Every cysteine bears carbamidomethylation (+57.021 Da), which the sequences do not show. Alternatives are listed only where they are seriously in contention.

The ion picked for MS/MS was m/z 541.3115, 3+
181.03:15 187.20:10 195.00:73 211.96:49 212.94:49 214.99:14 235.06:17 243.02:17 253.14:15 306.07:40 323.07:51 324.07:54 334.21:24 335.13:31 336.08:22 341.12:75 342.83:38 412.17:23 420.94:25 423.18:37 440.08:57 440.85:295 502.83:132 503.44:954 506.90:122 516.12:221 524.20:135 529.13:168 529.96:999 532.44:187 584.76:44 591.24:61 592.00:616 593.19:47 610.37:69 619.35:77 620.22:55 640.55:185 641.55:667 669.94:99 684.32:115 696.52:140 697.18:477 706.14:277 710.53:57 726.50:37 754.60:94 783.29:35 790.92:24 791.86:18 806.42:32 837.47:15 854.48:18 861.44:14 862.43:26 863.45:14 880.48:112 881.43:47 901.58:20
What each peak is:
335.13  y3 +SPK[+4.0251]
684.32  y5 +WY
342.83  y5(2+)
783.29  y6 +V
880.48  y7 +P
440.85  y7(2+)
506.90  y8(2+) +K[+4.0251]
592.00  y10(2+) +GL
641.55  y11(2+) +V
706.14  y12(2+) +E
754.60  y13(2+) +P
503.44  y13(3+)
211.96  b2 +NP
341.12  b3 +E
440.08  b4 +V
610.37  b6 +GL
697.18  y12-H2O(2+)
195.00  b2-NH3
323.07  b3-H2O
324.07  b3-NH3
423.18  b4-NH3
881.43  y7 iso1
Call: NPEVGLK[+4.0251]PVWYSPK[+4.0251]
Posterior probability: 0.99
Also possible: none
Precursor mass error: +0.7 ppm; Matched intensity: 58%; Protein match: Bifunctional glutamate/proline--tRNA ligase (EPRS1, P07814); Protein's organism: Homo sapiens; Precursor neutral mass: 1620.913 Da; Order not fixed by the main ion series: G5-L6, W10-Y11, S12-K14

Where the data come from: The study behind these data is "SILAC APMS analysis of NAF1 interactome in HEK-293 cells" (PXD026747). The sample is from Homo sapiens. Sample conditions: strain: Flp-In T-REx 293; material: cells; time: 3 h induction. For digestion, trypsin was used. Measurements were performed with LTQ Orbitrap Elite as the instrument. Fragments were measured at unit resolution, so match them within 0.5 m/z.